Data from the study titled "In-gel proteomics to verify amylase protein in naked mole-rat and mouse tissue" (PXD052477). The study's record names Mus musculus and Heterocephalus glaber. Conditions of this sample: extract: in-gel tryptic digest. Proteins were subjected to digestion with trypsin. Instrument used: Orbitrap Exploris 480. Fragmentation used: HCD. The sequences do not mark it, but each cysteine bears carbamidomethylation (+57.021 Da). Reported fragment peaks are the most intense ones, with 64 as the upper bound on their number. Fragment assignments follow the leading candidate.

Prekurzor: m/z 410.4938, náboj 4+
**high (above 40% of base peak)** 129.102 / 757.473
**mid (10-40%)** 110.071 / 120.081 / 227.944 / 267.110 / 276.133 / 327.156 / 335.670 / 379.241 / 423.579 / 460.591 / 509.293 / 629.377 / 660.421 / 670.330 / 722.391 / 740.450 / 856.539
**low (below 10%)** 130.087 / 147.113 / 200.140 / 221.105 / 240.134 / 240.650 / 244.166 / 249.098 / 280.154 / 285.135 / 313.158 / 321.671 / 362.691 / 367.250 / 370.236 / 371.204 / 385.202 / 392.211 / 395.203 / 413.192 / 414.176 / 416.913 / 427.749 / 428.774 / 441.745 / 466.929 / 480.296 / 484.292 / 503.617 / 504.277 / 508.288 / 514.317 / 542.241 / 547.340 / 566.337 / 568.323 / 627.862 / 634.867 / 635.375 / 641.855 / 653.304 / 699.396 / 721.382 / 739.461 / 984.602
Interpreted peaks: 147.113 is y1, 244.166 is y2, 547.340 is y4, 660.421 is y5, 757.473 is y6, 379.241 is y6^2, 856.539 is y7, 428.774 is y7^2, 984.602 is y8, 566.337 is y9^2, 634.867 is y10^2, 423.579 is y10^3, 699.396 is y11^2, 509.293 is y12^3, 508.288 is b4, 392.211 is b6^2, 441.745 is b7^2, 416.913 is b10^3, 129.102 is y1-H2O, 130.087 is y1-NH3, 740.450 is y6-NH3, 484.292 is y8-NH3^2, 480.296 is a4, 249.098 is int EH-H2O, 267.110 is int EH, 276.133 is int FQ, 285.135 is int HF, 395.203 is int KEH, 413.192 is int HFQ, 414.176 is int EHF, 514.317 is int PLRF, 110.071 is Imm-H, 120.081 is Imm-F
Sequence: LKEHFQVPLRFPK, 99%
Modified residues: none | Theoretical neutral mass: 1637.9406 Da | Precursor error: +3.4 ppm | Explained intensity: 66% | Bond coverage: 12 of 12 | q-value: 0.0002 | Organism: Heterocephalus glaber | Stretches of unproven order: none